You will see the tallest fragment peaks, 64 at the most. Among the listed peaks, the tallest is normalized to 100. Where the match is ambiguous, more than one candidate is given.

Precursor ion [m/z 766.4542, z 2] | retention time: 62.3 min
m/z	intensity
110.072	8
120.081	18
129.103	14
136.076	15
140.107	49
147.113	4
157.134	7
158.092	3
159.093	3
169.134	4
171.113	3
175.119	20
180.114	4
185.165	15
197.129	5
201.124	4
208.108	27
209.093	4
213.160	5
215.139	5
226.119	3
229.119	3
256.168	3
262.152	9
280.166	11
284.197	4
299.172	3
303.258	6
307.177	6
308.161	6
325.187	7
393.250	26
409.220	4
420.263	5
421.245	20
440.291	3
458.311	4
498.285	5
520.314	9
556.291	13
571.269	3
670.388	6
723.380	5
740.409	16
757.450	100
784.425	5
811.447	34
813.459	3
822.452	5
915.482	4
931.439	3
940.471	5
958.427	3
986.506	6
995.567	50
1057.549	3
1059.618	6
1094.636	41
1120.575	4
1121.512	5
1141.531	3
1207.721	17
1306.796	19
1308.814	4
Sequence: QPVIVK[+56.0262]AK[+56.0262]FFSR (confidence 0.90)
Mods: propionylation on K6 and propionylation on K8
Elemental formula: C74H118N18O17
Monoisotopic mass: 1530.8922 Da
Intensity explained: 67%
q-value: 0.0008
From protein: Large ribosomal subunit protein uL15 (RPL27A, P46776)
Position in protein: 120-131
Organism: Homo sapiens
Observed mass: 1530.894 Da
Annotation: immonium F = 120.081, y(1)-NH3 = 158.092, int(PV-CO) = 169.134, y(1) = 175.119, int(VI-CO) = 185.165, int(PV) = 197.129, b(2)-H2O = 208.108, b(2)-NH3 = 209.093, int(VI) = 213.160, b(2) = 226.119, int(K[+56.0262]A) = 256.168, y(2) = 262.152, int(VK[+56.0262]) = 284.197, b(3)-H2O = 307.177, b(3)-NH3 = 308.161, b(3) = 325.187, y(3) = 409.220, b(4)-H2O = 420.263, b(4)-NH3 = 421.245, y(7)++ = 498.285, b(5)-NH3 = 520.314, y(4) = 556.291, b(11)-H2O++ = 670.388, y(5)-NH3 = 723.380, y(5) = 740.409, p-H2O++ = 757.450, y(6) = 811.447, y(7) = 995.567, y(8) = 1094.636, y(9) = 1207.721, y(10) = 1306.796

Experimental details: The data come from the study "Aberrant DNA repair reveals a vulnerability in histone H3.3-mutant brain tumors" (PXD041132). Organism: Homo sapiens. Experimental condition: strain: U2OS; material: cells (histone gel bands from total extract). Protein digestion was performed with trypsin. These are HCD spectra acquired on Q Exactive HF.